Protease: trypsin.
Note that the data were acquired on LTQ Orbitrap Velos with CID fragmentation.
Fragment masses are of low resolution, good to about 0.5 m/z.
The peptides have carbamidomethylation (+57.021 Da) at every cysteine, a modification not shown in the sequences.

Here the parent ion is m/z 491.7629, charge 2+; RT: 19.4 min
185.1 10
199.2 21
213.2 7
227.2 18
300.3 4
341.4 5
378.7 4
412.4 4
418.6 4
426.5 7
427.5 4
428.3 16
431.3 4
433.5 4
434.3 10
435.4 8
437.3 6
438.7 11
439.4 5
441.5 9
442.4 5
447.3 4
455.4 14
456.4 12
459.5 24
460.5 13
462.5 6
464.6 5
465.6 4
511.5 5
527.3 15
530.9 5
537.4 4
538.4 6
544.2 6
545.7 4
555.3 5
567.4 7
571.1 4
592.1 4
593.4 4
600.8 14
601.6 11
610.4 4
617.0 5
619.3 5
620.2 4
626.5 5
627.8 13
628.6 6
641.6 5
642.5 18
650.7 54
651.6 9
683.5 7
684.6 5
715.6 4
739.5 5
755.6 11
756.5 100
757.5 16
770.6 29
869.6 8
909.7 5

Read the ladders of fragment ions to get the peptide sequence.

The precursor, m/z 491.7629 with charge state 2+, has neutral mass 981.511 Da.

Reading from the C-terminal end, the y series starts at water plus a proton (19.018):
y? 185.1: +166.1 = a gap, left open
y? 300.3: +115.2 = D
y? 428.3: +128.0 = K/Q
y? 527.3: +99.0 = V
y? 642.5: +115.2 = D
y? 756.5: +114.0 = N
y? 869.6: +113.1 = L/I
The last y ion falls 112.9 short of MH+, which corresponds to L/I

b series, N-terminal end first, starting from the mass of a proton (1.007):
b2 227.2: +226.2 = a gap that could be E + P, or L/I + L/I
b3 341.4: +114.2 = N
b4 456.4: +115.0 = D
b5 555.3: +98.9 = V
b6 683.5: +128.2 = K/Q
Last b -> MH+ - H2O (whole peptide): 281.0 = a gap, left open

Together the steps give LLNDV(K/Q)D<gap 166.1>, with each open stretch written as its mass. Mass does not tell L from I, so L stands for either.

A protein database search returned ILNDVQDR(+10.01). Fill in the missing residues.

166.1: R(+10.01), 166.109 by calculation
Calculated mass 981.512 Da; observed 981.511 Da.

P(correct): 99%
Peak identities: 185.1 -> y1; 199.2 -> a2; 227.2 -> b2; 300.3 -> y2; 341.4 -> b3; 428.3 -> y3; 439.4 -> b4-NH3; 456.4 -> b4; 527.3 -> y4; 537.4 -> b5-H2O; 538.4 -> b5-NH3; 555.3 -> b5; 642.5 -> y5; 683.5 -> b6; 739.5 -> y6-NH3; 756.5 -> y6; 757.5 -> y6 iso1; 770.6 -> a7; 869.6 -> y7